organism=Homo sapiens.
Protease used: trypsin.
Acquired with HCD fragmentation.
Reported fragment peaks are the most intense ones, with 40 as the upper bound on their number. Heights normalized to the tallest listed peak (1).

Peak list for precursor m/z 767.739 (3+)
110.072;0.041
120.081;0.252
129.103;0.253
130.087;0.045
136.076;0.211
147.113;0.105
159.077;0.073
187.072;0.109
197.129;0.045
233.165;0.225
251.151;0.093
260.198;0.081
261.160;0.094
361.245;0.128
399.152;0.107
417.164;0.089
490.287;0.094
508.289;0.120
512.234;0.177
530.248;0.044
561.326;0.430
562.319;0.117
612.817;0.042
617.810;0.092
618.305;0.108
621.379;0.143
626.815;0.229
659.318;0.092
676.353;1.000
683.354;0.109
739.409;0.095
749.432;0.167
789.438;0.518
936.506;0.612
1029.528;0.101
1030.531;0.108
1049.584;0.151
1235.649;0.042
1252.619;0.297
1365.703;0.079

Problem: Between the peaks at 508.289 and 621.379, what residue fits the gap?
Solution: The observed gap, 113.090, agrees with the residue mass of leucine or isoleucine (L/I), 113.084.

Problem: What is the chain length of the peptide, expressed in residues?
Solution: The peptide is 20 residues long.

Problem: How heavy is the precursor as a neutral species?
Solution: First m/z − 1.00728, then × 3: 2300.195 Da.

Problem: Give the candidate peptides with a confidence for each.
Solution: {"KELHLQSTEGEIFLN(+0.98)AETIK": "secure"}

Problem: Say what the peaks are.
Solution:
147.113 y1
260.198 y2
361.245 y3
490.287 y4
561.326 y5
676.353 y6
789.438 y7
936.506 y8
1049.584 y9
1235.649 y11
508.289 b4
621.379 b5
749.432 b6
1252.619 b11
626.815 b11++
1365.703 b12
683.354 b12++
129.103 y1-H2O
130.087 y1-NH3
617.810 b11-H2O++
618.305 b11-NH3++
159.077 EG-CO internal
187.072 EG internal
233.165 IF-CO internal
251.151 LH internal
261.160 IF internal
417.164 TEGE internal
110.072 H immonium
120.081 F immonium

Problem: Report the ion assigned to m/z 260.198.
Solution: m/z 260.198 is due to y2, that is, the last 2 residues (IK), charge 1+.

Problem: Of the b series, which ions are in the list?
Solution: b4, b5, b6, b11 and b12.

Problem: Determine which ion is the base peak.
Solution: The m/z 676.353 peak is y6, meaning the last 6 residues (NAETIK), charge 1+.